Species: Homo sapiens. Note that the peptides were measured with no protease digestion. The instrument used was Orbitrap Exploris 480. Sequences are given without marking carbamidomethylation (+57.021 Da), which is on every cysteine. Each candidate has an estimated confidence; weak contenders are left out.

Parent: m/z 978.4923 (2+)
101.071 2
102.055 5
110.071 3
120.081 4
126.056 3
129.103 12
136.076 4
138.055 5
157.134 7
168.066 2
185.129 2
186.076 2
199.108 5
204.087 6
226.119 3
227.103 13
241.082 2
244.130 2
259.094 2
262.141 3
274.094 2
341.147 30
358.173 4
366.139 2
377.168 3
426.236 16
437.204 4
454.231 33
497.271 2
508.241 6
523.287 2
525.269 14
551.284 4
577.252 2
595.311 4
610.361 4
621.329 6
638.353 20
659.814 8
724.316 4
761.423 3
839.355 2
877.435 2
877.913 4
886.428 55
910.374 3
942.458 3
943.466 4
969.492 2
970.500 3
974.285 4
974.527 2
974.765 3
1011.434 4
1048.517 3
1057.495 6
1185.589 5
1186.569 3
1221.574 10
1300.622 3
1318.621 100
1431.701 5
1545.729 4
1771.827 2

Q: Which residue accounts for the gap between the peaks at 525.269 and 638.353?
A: Gap: 113.084 | Match: leucine or isoleucine (L/I) | Residue mass: 113.084

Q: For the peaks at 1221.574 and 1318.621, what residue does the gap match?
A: Observed 97.047, residue mass 97.053, matched to proline (P).

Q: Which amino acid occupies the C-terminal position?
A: Aspartate (D).

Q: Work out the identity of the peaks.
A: 102.055 = imm. E; 120.081 = imm. F; 157.134 = a2+; 185.129 = b2+; 199.108 = int. PE-CO; 227.103 = int. PE; 244.130 = y2-H2O+; 262.141 = y2+; 341.147 = int. PEN; 377.168 = y3+; 454.231 = int. IPEN; 497.271 = a5+; 508.241 = b5-NH3+; 525.269 = b5+; 551.284 = int. PENLP; 577.252 = y5+; 595.311 = int. PPLTAD; 610.361 = a6+; 621.329 = b6-NH3+; 638.353 = b6+; 659.814 = y12++; 724.316 = y6+; 839.355 = y7+; 877.435 = y16-H2O++; 877.913 = y16-NH3++; 886.428 = y16++; 910.374 = y8+; 969.492 = prec-H2O++; 1011.434 = y9+; 1221.574 = y11+; 1300.622 = y12-H2O+; 1318.621 = y12+; 1431.701 = y13+; 1545.729 = y14+; 1771.827 = y16+

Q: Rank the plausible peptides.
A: AIPENLPPLTADFAEDKD
How sure: fairly confident, 90%

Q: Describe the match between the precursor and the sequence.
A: Error +9.0 ppm vs. calculated m/z 978.4835.

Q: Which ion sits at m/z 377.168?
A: m/z 377.168 is due to y3+, that is, the last 3 residues (DKD), charge 1+.

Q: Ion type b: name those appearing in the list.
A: b2, b5 and b6.

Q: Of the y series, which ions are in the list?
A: y2, y3, y5, y6, y7, y8, y9, y11, y12, y13, y14 and y16.